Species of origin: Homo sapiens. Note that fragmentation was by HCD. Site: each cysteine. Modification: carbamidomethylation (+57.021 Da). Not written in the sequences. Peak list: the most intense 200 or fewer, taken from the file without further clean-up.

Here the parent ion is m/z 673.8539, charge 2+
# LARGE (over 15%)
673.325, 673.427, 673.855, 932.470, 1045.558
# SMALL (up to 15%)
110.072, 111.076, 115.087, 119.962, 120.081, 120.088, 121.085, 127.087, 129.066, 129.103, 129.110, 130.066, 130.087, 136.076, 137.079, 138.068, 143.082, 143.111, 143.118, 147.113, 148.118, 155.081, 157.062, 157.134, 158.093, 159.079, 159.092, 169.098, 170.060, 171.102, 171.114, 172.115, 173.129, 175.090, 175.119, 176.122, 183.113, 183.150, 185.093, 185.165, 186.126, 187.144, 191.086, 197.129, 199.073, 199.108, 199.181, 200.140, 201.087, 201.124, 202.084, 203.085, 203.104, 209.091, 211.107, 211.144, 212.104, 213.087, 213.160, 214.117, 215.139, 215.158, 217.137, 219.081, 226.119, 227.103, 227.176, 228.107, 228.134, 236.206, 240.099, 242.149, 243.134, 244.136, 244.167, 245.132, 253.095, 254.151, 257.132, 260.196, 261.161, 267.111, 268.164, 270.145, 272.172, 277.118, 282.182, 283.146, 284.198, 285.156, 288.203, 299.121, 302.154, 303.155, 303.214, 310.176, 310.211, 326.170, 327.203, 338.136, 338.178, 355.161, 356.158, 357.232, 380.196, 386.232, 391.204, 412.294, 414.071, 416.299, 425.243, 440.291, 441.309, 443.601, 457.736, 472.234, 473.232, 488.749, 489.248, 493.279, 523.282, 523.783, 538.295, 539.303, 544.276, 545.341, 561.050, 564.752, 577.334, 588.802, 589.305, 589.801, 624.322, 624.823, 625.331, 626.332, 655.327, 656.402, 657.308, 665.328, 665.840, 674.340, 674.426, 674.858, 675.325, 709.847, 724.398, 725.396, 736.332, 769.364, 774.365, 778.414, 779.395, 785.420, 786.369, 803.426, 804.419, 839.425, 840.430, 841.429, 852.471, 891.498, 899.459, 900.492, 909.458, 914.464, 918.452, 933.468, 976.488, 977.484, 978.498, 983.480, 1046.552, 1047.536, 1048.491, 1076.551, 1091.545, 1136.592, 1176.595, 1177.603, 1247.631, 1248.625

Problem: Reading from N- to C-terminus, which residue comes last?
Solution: K, that is, lysine.

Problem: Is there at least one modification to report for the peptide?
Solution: No, none to report.

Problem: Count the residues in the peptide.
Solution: Its length is 11 residues.

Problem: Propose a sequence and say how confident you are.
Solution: VAMLEEEELRK
Match probability: 99%

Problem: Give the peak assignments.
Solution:
932.470 → y7
673.855 → p^2
1045.558 → y8
803.426 → y6
171.114 → b2
588.802 → y9^2
933.468 → y7 M+1
302.154 → b3
1176.595 → y9
129.103 → y1-H2O
143.118 → a2
624.322 → y10^2
147.113 → y1
589.305 → y9^2 M+1
416.299 → y3
523.282 → y8^2
1177.603 → y9 M+1
624.823 → y10^2 M+1
914.464 → y7-H2O
545.341 → y4
130.087 → y1-NH3
523.783 → y8^2 M+1
785.420 → y6-H2O
1247.631 → y10
589.801 → y9^2 M+2
303.214 → y2
303.155 → b3 M+1
457.736 → y7-H2O^2
544.276 → b5
148.118 → y1 M+1
172.115 → b2 M+1

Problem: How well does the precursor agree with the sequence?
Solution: The error is +1.6 ppm relative to the theoretical m/z of 673.8529.